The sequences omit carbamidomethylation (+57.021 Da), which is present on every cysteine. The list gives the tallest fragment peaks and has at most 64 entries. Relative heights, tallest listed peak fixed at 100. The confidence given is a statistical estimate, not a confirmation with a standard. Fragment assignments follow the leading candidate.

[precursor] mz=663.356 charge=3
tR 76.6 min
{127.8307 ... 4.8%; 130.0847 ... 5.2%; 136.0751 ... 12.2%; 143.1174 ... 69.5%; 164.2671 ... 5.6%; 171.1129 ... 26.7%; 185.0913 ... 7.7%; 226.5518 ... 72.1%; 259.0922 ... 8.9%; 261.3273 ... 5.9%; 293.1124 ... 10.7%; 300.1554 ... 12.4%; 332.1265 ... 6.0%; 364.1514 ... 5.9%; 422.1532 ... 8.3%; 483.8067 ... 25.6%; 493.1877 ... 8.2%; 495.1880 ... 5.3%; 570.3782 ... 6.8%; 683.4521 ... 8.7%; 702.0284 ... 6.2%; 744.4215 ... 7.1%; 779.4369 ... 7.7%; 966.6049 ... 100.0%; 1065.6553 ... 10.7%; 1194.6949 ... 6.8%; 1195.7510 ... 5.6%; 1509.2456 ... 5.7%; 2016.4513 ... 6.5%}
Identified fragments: y5 (570.3782), y6 (683.4521), y9 (966.6049), y9++ (483.8067), y14++ (779.4369), b2 (171.1129), b3 (300.1554), y1-NH3 (130.0847), a2 (143.1174), internal PS (185.0913), internal EE (259.0922), internal YE (293.1124), internal EMA (332.1265), internal AYE (364.1514), internal YEE (422.1532), internal EMAY (495.1880), Y immonium (136.0751)
Call: GIEMAYEEVPSVLGRPIK
Conf.: 90%
Close rivals: none found
Formula: C89H146N22O27S; Monoisotopic mass: 1987.0448 Da; Cleavages seen: 6 of 17; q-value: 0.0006; Protein match: Branched-chain amino acid ABC transporter substrate-binding protein (CBS1_07660, A0ABX5QSW6); Location: 45-62; Taxon: Fervidobacterium changbaicum; Neutral mass: 1987.046 Da; Stretches of unproven order: G1-I2, A5-V9, P10-V12, G14-K18

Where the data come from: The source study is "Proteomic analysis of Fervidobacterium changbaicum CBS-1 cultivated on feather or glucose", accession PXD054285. The sample material stems from Fervidobacterium changbaicum. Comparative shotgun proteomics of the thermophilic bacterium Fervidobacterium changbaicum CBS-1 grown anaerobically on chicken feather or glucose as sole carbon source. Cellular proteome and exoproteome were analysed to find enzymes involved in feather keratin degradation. Sample details: strain: CBS-1; genome: CP026721. Protease: trypsin. Acquisition instrument: Orbitrap Exploris 480.